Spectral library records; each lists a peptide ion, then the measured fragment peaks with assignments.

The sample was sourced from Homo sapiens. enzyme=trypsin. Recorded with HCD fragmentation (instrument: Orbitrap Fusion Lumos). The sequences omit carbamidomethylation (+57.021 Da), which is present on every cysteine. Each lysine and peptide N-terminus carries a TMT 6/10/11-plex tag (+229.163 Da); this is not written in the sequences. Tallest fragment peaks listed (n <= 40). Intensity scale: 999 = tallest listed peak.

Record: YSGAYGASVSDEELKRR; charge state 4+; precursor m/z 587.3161
136.076 755 immonium Y
159.113 59
175.119 285 y(1)
230.171 122 tag ion
353.888 117 y(6)+++
401.287 219 y(4)++
414.709 68
465.806 71 y(5)++
480.266 59 b(2)
483.274 130 y(10)+++
506.952 90 y(11)+++
525.960 112 y(12)+++
530.328 247 y(6)++
537.288 364 b(3)
553.306 55
580.326 293 a(4)
596.784 252
608.325 999 b(4)
622.844 156 y(8)-NH3++
631.357 506 y(8)++
672.379 69 y(9)-NH3++
680.890 232 y(9)++
692.998 193
710.385 74
715.401 71 y(10)-H2O++
715.896 159 y(10)-NH3++
724.407 548 y(10)++
743.392 58 a(5)
751.410 65 y(11)-NH3++
759.925 219 y(11)++
771.389 178 b(5)
779.429 93 y(12)-H2O++
779.925 199 y(12)-NH3++
788.435 674 y(12)++
828.407 378 b(6)
869.967 92 y(13)++
885.427 94
899.446 104 b(7)
968.463 76 b(8)-H2O
986.473 59 b(8)
Assignment confidence: 0.99

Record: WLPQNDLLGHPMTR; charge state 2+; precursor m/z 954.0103
110.071 60 immonium H
173.148 92
175.118 88 y(1)
175.156 63
178.316 147
178.336 311
226.118 51 int. PQ
230.170 755 tag ion
388.254 232 a(1)
416.250 987 b(1)
444.230 63
455.187 82 int. PQND
487.235 112 y(4)-NH3
501.339 166 a(2)
504.260 283 y(4)
529.333 634 b(2)
568.274 49 int. PQNDL
641.319 88 y(5)
689.853 45 y(12)++
698.340 147 y(6)
811.429 86 y(7)
847.438 64
875.442 128
924.509 447 y(8)
945.044 71
945.500 153 prec-NH3++
983.518 185 b(6)
987.508 50
1039.525 77
1153.578 102 y(10)
1209.683 71 b(8)
1266.701 86 b(9)
1281.638 72 y(11)
1360.675 43 y(12)-H2O
1361.677 85
1378.687 999 y(12)
1403.767 57 b(10)
1491.773 188 y(13)
1677.877 57
1752.923 61
Assignment confidence: 0.99

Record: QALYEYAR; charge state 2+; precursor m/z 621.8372
110.071 252
120.081 100
136.076 613 immonium Y
158.092 220 y(1)-NH3
173.150 115
175.119 731 y(1)
178.318 143
229.130 138 y(2)-NH3
230.171 988 tag ion
262.152 315
330.234 177 a(1)
345.198 186
358.230 406 b(1)
376.276 130
392.194 114 y(3)-NH3
409.221 392 y(3)
429.267 363 b(2)
542.351 563 b(3)
600.351 130
701.328 166 y(5)
705.414 471 b(4)
806.460 122 a(5)
814.417 176 y(6)
834.457 999 b(5)
853.054 103
853.556 214
854.056 357
885.449 460 y(7)
898.408 257
969.522 107 a(6)
979.510 100 b(6)-H2O
981.457 144
997.518 284 b(6)
1013.506 214
1068.547 179
1070.531 116
1084.543 178
1085.543 617
1086.546 662
1087.553 842
Assignment confidence: 0.99

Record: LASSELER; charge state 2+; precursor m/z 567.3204
158.092 132 y(1)-NH3
173.150 75
175.119 673 y(1)
178.326 205
188.160 69
230.170 999 tag ion
269.124 86
315.260 154 a(1)
343.255 245 b(1)
349.244 154
377.238 351
414.291 123 b(2)
417.246 175 y(3)
459.267 118
478.286 131
496.295 152
501.325 98 b(3)
505.226 78
558.314 130 prec-H2O++
570.347 63 b(4)-H2O
588.356 132 b(4)
590.318 59
618.309 130
675.359 76
689.404 142 a(5)
717.397 660 b(5)
720.349 112 y(6)
731.390 117
791.386 359 y(7)
828.473 79
830.477 235 b(6)
845.436 85
904.464 188
959.507 288 b(7)
960.485 59
961.478 113
975.505 129
976.505 501
977.505 540
978.513 647
Assignment confidence: 0.99